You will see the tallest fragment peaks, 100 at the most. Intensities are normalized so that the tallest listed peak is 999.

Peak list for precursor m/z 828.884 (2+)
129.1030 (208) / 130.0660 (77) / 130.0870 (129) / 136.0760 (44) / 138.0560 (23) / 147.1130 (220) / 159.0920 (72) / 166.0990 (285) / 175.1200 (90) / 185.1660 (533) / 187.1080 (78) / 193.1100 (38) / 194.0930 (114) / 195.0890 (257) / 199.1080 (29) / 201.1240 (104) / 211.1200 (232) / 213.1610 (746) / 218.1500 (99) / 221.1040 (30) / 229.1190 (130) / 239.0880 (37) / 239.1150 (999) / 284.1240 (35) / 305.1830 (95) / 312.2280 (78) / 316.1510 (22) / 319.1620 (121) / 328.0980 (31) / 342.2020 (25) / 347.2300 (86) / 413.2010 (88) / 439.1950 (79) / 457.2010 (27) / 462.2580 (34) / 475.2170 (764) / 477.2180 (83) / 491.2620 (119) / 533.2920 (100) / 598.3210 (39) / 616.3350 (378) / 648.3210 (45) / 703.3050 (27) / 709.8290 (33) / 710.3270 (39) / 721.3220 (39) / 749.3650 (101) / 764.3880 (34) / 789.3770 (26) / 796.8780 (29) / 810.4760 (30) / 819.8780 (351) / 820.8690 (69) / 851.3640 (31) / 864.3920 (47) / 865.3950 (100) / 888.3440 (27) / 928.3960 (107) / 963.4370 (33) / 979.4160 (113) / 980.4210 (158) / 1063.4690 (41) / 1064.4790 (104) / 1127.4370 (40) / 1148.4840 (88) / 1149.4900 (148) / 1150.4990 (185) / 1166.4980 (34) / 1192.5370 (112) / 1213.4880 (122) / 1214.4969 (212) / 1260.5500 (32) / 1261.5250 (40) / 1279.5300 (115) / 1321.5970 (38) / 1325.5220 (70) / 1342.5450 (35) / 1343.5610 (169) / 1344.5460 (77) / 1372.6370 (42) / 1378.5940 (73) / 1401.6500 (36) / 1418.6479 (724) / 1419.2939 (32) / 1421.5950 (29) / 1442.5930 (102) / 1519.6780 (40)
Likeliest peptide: HTPEGATLES(fo)DWSAK - 85%
Modifications: formylation on S10 | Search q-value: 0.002 | Residues the ladder does not order: G5-A6, L8-E9, S10-D11
Assigned peaks: y1-H2O 129.1030; y1-NH3 130.0870; y1 147.1130; imm. W 159.0920; y2-NH3 201.1240; a2 211.1200; y2 218.1500; b2-H2O 221.1040; b2 239.1150; int PEG 284.1240; y3 305.1830; y4 491.2620; y6-H2O 703.3050; y13^2 709.8290; y13^2+i 710.3270; y6 721.3220; b8-H2O 789.3770; precursor-H2O^2 819.8780; y8 963.4370; y9 1064.4790; b11-H2O 1148.4840; b11 1166.4980; y11 1192.5370; y12 1321.5970; y13 1418.6479; b13-H2O 1421.5950; y14 1519.6780

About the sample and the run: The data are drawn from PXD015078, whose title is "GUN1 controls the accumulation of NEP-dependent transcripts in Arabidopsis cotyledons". The specimen is from Arabidopsis thaliana. Soluble protein extracts from 6-day-old seedlings grown on plates with or without the plastid translation inhibitor lincomycin were analysed by DDA proteomics to find chloroplast transit peptide fragments. Wild type and gun1 mutants were compared; the runs here are wild type (Col-0) only. Conditions of this sample: strain: Col-0; genotype: wild type; material: seedlings (cotyledons); treatment: none (no lincomycin); time: 6 days after sowing; extract: soluble protein fraction. The digestion used trypsin. Instrument for these spectra: Q Exactive.